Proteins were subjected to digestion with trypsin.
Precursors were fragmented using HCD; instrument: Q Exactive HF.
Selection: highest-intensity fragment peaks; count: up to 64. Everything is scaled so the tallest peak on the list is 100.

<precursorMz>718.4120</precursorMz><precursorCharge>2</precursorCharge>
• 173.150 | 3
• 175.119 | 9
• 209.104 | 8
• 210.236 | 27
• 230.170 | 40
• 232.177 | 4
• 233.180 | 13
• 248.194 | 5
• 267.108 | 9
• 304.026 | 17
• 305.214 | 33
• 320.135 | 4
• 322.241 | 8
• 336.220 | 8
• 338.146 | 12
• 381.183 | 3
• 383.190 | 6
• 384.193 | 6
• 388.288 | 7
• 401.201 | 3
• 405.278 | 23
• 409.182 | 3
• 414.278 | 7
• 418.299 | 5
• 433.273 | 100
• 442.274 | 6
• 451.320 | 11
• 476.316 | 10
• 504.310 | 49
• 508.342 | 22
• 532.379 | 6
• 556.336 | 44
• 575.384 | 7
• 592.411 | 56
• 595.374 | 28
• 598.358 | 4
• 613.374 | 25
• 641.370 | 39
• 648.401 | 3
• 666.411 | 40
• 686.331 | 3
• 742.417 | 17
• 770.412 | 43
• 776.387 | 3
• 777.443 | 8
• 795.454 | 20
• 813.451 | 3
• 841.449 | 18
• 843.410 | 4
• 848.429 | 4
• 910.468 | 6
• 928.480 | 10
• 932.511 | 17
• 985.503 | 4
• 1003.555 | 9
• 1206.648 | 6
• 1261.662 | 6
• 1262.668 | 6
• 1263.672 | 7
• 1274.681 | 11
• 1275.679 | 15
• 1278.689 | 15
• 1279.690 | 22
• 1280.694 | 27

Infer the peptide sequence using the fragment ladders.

Charge 2+ and m/z 718.4120 put the neutral mass of the precursor at 1434.809 Da.

y ions read from the C-terminal end; the starting point is water plus a proton (19.018):
y1 451.320: +432.302 = K(+304.21)
y2 508.342: +57.022 = G
y3 595.374: +87.032 = S
y4 666.411: +71.037 = A
y5 795.454: +129.043 = E
y6 932.511: +137.057 = H
y7 1003.555: +71.044 = A
From the end of the y ladder to the whole peptide (MH+): 432.26 = Q with the terminal +304.21

b fragments, read from the N-terminus, starting with one proton (1.007):
b1 433.273: +432.266 = Q with the terminal +304.21
b2 504.310: +71.037 = A
b3 641.370: +137.060 = H
b4 770.412: +129.042 = E
b5 841.449: +71.037 = A
b6 928.480: +87.031 = S
b7 985.503: +57.023 = G
Last b -> MH+ - H2O (whole peptide): 432.30 = K(+304.21)

The matching peptide is [+304.2071]-QAHEASGK[+304.2071]; 1434.808 Da is its calculated mass.

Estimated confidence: secure
Peak labels: 209.104 is int AH, 267.108 is int HE, 305.214 is whole tag, 320.135 is int AHE-H2O, 338.146 is int AHE, 405.278 is a1, 409.182 is int AHEA, 433.273 is b1, 451.320 is y1, 476.316 is a2, 504.310 is b2, 508.342 is y2, 595.374 is y3, 613.374 is a3, 641.370 is b3, 648.401 is y4-H2O, 666.411 is y4, 742.417 is a4, 770.412 is b4, 777.443 is y5-H2O, 795.454 is y5, 813.451 is a5, 841.449 is b5, 910.468 is b6-H2O, 928.480 is b6, 932.511 is y6, 985.503 is b7, 1003.555 is y7